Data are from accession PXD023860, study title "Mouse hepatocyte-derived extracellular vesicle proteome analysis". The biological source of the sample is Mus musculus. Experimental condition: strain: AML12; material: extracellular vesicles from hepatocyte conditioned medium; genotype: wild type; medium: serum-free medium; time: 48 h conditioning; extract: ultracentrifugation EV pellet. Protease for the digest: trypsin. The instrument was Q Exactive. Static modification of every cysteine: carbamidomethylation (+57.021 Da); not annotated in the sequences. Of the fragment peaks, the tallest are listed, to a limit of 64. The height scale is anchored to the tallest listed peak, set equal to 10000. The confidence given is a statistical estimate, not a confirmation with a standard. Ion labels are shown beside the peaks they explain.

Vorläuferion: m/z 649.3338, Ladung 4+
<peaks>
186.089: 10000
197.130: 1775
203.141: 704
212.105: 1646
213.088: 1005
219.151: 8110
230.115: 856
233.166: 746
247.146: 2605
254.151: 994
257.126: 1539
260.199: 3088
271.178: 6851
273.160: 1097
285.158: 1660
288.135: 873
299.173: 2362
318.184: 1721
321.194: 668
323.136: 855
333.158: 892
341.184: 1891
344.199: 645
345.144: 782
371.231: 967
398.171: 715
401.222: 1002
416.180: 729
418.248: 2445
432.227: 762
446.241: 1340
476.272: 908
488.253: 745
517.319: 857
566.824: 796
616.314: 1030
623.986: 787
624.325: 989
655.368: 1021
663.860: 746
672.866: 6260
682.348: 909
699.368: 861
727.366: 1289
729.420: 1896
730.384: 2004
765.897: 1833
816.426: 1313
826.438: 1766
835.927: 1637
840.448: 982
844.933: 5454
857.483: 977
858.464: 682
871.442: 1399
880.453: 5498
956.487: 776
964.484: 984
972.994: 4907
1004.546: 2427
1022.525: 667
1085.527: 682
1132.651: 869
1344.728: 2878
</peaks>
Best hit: no reliable match